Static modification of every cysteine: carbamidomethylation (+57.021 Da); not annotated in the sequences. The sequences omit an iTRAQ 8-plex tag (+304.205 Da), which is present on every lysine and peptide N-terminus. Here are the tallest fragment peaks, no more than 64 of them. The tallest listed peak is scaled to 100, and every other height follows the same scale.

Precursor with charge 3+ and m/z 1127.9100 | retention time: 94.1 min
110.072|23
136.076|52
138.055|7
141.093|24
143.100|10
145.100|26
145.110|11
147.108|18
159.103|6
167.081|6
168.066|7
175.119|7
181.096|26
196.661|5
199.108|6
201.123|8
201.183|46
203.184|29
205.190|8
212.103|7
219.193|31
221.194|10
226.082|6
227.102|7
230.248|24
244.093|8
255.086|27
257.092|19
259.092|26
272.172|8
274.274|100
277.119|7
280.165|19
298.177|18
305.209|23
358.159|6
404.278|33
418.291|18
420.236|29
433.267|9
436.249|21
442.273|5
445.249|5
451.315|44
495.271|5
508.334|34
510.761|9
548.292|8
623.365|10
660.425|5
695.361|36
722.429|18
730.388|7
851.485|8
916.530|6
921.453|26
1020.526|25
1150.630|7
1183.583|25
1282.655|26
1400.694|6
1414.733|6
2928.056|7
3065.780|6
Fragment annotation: imm(Y) (136.076), cleaved tag (305.209), internal DIE (358.159), b1 (420.236), y1 (451.315), y2 (508.334), b2 (548.292), y3 (623.365), b3 (695.361), y4 (722.429), y5 (851.485), b5 (921.453), b6 (1020.526), y8 (1150.630), b7 (1183.583), b8 (1282.655)
Peptide call: DQFPEVYVPTVFENYVADIEVDGK (very high)
PTMs: only the fixed ones
Elemental formula: C142[13C]14H233N33[15N]2O48
Matched intensity: 34%
Bonds covered: 13 of 23
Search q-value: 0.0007
Protein's organism: Homo sapiens
Neutral mass: 3380.708 Da
Residues the ladder does not order: P4-E5, P9-V16, A17-I19

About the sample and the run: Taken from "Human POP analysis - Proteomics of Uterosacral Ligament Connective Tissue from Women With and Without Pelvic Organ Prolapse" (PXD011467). Sample species: Homo sapiens. Conditions of this sample: material: uterosacral ligament connective tissue. Peptides were generated by digestion with trypsin. Mass spectrometer used: Q Exactive.